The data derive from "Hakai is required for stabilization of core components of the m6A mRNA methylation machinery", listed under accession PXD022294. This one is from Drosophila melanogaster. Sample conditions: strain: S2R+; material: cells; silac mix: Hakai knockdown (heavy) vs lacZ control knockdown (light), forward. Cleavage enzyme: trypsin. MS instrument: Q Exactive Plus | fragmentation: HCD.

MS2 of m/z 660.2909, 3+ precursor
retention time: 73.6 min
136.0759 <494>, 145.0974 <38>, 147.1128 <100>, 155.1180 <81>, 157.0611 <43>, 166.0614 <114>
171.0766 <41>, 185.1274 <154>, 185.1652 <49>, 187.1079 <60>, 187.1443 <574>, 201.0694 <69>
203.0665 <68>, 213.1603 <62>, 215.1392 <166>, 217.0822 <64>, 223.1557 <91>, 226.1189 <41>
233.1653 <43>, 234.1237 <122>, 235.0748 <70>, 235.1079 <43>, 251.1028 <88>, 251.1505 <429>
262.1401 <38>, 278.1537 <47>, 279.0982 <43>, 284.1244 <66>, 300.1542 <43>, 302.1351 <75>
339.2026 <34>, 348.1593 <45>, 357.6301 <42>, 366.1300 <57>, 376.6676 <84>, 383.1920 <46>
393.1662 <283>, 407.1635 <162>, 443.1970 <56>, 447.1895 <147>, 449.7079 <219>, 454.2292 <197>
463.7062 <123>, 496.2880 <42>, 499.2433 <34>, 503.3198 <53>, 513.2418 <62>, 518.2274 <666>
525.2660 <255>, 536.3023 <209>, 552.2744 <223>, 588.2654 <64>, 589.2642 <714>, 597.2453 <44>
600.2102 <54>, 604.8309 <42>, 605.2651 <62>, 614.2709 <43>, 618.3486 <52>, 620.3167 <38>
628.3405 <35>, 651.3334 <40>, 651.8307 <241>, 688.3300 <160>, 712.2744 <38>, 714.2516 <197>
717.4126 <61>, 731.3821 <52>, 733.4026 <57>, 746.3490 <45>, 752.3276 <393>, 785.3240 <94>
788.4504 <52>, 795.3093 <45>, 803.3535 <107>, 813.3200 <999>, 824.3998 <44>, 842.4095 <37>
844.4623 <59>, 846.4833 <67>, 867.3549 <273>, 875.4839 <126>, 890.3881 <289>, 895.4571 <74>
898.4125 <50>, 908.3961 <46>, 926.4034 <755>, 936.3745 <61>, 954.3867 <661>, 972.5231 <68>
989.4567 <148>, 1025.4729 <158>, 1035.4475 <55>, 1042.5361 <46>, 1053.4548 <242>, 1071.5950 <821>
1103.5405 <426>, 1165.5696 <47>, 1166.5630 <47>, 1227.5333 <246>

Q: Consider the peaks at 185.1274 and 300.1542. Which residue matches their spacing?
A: Difference 115.0268, in line with aspartate (D) (residue mass 115.0269).

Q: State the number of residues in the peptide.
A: 17 amino acid residues.

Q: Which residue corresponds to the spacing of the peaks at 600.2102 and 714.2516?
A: The step is 114.0414; asparagine (N) has residue mass 114.0429 and matches it.

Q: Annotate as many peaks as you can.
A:
136.08,imm(Y)
185.13,y1
185.17,internal VI-CO
187.11,internal VS
203.07,internal SD
213.16,internal VI
217.08,b2
235.11,internal YA
251.10,y4-NH3++
279.10,internal DY
284.12,internal VSD-H2O
300.15,y2
302.14,internal VSD
357.63,b6++
366.13,internal SDY
376.67,y6++
383.19,y3-CH4SO
407.16,b7++
447.19,y3
454.23,y4-CH4SO
463.71,b8++
513.24,b9++
518.23,y4
525.27,y5-CH4SO
588.27,y15+++
589.26,y5
600.21,b5
605.27,b11-H2O++
614.27,b11++
688.33,y6-CH4SO
714.25,b6
752.33,y6
785.32,a7
795.31,b7-H2O
803.35,y7-CH4SO
813.32,b7
867.35,y7
890.39,y8-CH4SO
898.41,a8
908.40,b8-H2O
926.40,b8
936.37,y8-H2O
954.39,y8
989.46,y9-CH4SO
1025.47,b9
1035.45,y9-H2O
1053.45,y9
1227.53,b11

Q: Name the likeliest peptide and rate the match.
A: TDMDHNVIVSDYAAM[+15.9949]DR[+10.0083]
Posterior probability: 99%